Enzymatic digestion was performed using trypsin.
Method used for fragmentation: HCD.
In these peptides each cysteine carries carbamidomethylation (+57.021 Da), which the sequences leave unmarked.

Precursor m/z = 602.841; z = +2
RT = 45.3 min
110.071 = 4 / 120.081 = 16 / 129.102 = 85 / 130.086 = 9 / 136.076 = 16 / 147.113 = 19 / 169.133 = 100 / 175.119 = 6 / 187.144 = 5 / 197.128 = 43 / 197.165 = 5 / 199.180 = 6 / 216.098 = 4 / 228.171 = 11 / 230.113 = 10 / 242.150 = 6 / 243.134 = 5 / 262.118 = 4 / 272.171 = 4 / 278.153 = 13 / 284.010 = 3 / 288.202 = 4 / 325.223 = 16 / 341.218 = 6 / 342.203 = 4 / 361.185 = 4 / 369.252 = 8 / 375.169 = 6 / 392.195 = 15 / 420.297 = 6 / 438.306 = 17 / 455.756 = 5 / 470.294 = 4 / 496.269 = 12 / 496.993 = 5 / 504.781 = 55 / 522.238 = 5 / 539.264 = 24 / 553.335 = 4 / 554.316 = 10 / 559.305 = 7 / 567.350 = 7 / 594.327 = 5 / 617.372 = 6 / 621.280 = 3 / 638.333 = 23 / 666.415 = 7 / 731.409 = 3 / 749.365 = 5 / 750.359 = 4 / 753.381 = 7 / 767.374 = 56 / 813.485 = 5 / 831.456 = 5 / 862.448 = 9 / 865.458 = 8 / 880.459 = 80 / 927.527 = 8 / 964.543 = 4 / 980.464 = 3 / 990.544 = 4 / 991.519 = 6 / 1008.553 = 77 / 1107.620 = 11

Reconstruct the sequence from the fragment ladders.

The precursor ion at m/z 602.841 carries charge 2+, so its neutral mass is 1203.667 Da.

y ions, from the C-terminus, starting at water plus a proton (19.018):
y1 147.113: +128.095 = K
y2 278.153: +131.040 = M
y3 392.195: +114.042 = N
y4 539.264: +147.069 = F
y5 638.333: +99.069 = V
y6 767.374: +129.041 = E
y7 880.459: +113.085 = L/I
y8 1008.553: +128.094 = K
y9 1107.620: +99.067 = V
Remaining mass between the last y ion and MH+: 97.05 = P

Stepping through the b ions from the N-terminus, beginning from a proton (1.007):
b2 197.128: +196.121 = perhaps P + V (order unknown)
b3 325.223: +128.095 = K
b4 438.306: +113.083 = L/I
b5 567.350: +129.044 = E
b6 666.415: +99.065 = V
b7 813.485: +147.070 = F
b8 927.527: +114.042 = N
Mass difference, last b ion to MH+ minus H2O: 259.14 = perhaps K + M (order unknown)

The peptide assignment is PVKLEVFNMK, for which the calculated mass is 1203.669 Da. The steps do not tell L from I, so the letters chosen there are not shown by the ladders.

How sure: 0.99
Fragment assignments:
* 120.081 = imm F
* 129.102 = y1-H2O
* 130.086 = y1-NH3
* 147.113 = y1
* 169.133 = a2
* 197.128 = b2
* 228.171 = int VK
* 243.134 = int LE
* 262.118 = int FN
* 278.153 = y2
* 325.223 = b3
* 342.203 = int LEV
* 361.185 = int VFN
* 375.169 = y3-NH3
* 392.195 = y3
* 420.297 = b4-H2O
* 438.306 = b4
* 455.756 = b8-NH3²⁺
* 470.294 = int VKLE
* 496.269 = y8-NH3²⁺
* 504.781 = y8²⁺
* 522.238 = y4-NH3
* 539.264 = y4
* 554.316 = y9²⁺
* 567.350 = b5
* 594.327 = prec-NH3²⁺
* 638.333 = y5
* 666.415 = b6
* 749.365 = y6-H2O
* 767.374 = y6
* 813.485 = b7
* 862.448 = y7-H2O
* 880.459 = y7
* 927.527 = b8
* 990.544 = y8-H2O
* 991.519 = y8-NH3
* 1008.553 = y8
* 1107.620 = y9